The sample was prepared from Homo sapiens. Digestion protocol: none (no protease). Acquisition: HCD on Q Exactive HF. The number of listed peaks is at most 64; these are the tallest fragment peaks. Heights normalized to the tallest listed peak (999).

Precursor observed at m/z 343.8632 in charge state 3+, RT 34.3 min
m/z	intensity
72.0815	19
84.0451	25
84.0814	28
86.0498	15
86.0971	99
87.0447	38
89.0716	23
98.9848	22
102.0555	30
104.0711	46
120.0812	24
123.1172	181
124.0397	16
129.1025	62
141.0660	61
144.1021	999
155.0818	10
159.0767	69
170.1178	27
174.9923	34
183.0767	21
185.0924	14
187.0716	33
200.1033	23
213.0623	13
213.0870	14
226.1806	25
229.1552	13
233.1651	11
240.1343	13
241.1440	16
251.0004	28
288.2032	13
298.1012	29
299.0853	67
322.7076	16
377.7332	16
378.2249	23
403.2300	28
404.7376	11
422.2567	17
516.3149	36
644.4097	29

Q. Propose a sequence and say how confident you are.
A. GEAQKIDRL, probable, 95%; alternatively GEAQKVERL, outside chance, 5%

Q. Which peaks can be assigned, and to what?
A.
m/z 84.0451: imm. E-H2O
m/z 84.0814: imm. K-NH3
m/z 86.0971: imm. L/I
m/z 102.0555: imm. E
m/z 159.0767: a(2)
m/z 187.0716: b(2)
m/z 288.2032: y(2)
m/z 322.7076: y(5)++
m/z 377.7332: y(6)-H2O++
m/z 378.2249: y(6)-NH3++
m/z 403.2300: y(3)
m/z 422.2567: y(7)++
m/z 516.3149: y(4)
m/z 644.4097: y(5)